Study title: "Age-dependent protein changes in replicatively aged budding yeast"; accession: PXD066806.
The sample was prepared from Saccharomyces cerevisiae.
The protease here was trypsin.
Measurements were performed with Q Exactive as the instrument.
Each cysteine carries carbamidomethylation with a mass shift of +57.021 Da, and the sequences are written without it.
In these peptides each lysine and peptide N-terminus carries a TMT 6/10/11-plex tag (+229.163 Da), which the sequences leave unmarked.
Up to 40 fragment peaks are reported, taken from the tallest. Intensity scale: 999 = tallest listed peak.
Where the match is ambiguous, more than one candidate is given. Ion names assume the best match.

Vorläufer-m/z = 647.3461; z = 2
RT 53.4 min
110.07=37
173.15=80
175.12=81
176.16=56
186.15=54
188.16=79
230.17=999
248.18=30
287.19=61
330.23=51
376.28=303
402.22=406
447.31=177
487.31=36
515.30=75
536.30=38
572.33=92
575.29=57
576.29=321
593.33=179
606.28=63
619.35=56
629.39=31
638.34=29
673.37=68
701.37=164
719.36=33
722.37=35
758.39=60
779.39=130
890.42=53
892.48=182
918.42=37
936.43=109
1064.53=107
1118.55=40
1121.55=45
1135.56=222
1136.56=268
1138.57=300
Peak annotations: 376.28 (y(1)) | 536.30 (y(2)) | 593.33 (y(3)) | 722.37 (y(4)) | 779.39 (y(5)) | 892.48 (y(6)) | 287.19 (b(1)) | 402.22 (b(2)) | 515.30 (b(3)) | 572.33 (b(4)) | 701.37 (b(5)) | 758.39 (b(6)) | 918.42 (b(7)) | 487.31 (a(3)) | 673.37 (a(5)) | 890.42 (a(7)) | 638.34 (p-H2O²⁺) | 230.17 (intact tag)
Ranked matches:
- GDLGEGCK 0.99
Modifications: only the fixed ones
Elemental formula: C48[13C]8H94N12[15N]2O18S
Theoretical neutral mass: 1292.6800 Da
Precursor mass error: -1.8 ppm
Explained intensity: 56%
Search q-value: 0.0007
Observed mass: 1292.678 Da
Order not shown by the fragments: none